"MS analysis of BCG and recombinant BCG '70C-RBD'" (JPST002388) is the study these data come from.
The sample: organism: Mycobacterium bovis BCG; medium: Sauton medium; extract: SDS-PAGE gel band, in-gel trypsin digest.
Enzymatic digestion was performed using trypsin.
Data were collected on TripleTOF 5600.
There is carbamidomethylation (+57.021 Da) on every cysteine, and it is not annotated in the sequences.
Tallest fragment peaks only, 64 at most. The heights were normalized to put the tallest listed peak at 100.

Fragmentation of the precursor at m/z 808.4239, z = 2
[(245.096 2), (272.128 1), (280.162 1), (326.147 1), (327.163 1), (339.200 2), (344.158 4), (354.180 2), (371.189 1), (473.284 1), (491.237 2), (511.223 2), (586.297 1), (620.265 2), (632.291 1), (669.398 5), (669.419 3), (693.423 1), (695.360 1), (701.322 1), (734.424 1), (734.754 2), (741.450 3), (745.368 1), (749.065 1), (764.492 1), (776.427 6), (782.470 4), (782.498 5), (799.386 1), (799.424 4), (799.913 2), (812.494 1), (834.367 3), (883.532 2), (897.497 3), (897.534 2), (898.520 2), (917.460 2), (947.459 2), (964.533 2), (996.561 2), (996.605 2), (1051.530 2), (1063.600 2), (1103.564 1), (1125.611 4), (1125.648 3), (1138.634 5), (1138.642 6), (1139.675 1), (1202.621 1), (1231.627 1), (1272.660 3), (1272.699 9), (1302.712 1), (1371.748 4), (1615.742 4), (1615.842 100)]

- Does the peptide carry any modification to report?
  Yes, the peptide has oxidation on M1.

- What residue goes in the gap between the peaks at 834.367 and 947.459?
  Peak-to-peak difference 113.092; matches leucine or isoleucine (L/I), residue mass 113.084.

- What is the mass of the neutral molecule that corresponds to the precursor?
  The calculation (m/z − 1.00728) × 2 returns 1614.833 Da.

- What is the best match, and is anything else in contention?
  {"M[Oxidation]PVFEVDLPVNIAR": "99%"}

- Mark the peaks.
  245.096,b2
280.162,b3-64
326.147,b3-18
344.158,b3
473.284,y4
491.237,b4
620.265,b5
669.398,y6
701.322,b6-18
776.427,prec-64^2
782.498,y7
799.424,prec-18^2
799.913,prec-17^2
834.367,b7
897.497,y8
947.459,b8
996.605,y9
1125.611,y10
1272.699,y11
1371.748,y12
1615.842,prec

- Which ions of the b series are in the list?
  b2, b3, b4, b5, b7 and b8.

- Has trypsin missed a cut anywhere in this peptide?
  No missed cleavages.

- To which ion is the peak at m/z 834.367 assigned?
  m/z 834.367 is assigned as b7, that is, the first 7 residues (MPVFEVD), charge 1+.